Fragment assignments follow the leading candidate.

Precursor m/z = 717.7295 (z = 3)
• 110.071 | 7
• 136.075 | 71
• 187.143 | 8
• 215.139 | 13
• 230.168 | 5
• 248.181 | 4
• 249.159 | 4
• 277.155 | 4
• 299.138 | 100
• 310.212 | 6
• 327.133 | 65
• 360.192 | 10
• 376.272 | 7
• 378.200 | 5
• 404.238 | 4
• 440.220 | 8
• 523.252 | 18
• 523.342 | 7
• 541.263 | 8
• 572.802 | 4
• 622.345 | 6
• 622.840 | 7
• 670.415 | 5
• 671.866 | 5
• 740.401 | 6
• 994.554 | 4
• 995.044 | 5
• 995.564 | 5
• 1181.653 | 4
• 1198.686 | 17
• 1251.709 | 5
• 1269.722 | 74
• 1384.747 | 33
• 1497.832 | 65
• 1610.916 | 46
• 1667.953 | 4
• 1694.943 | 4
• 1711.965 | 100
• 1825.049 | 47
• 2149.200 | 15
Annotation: 1711.97 = y13, 299.14 = a2, 1269.72 = y9, 136.08 = Imm-Y, 327.13 = b2, 1497.83 = y11, 1825.05 = y14, 1610.92 = y12, 1384.75 = y10, 523.25 = b4-H2O, 1198.69 = y8, 215.14 = int IT, 360.19 = int YIT-H2O, 187.14 = int IT-CO, 440.22 = b3, 541.26 = b4, 376.27 = y1, 110.07 = Imm-H, 378.20 = int YIT, 230.17 = whole tag, 1251.71 = y9-H2O, 1694.94 = y13-NH3, 994.55 = y15(2+), 249.16 = int YI-CO, 277.16 = int YI, 1181.65 = y8-NH3
Top candidate: YYITIIDAPGHRDFIK[TMT6plex] [98%]
Chemical formula: C99[13C]4H156N23[15N]O26
Calculated mass: 2150.1727 Da
Explained intensity: 90%
Backbone bonds with an ion: 9 of 15
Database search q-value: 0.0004
Organism: Mus musculus
Residues whose order the peaks leave open: P9-I15

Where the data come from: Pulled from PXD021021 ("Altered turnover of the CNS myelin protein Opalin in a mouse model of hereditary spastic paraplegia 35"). This sample is of Mus musculus origin. Sample details: material: brain myelin; mixed conditions: wild type and FA2H knockout at 6, 13 and 17 months. Proteolytic enzyme: trypsin. Note that the instrument was LTQ Orbitrap Velos. Note that fragments of known charge are reported as if singly charged.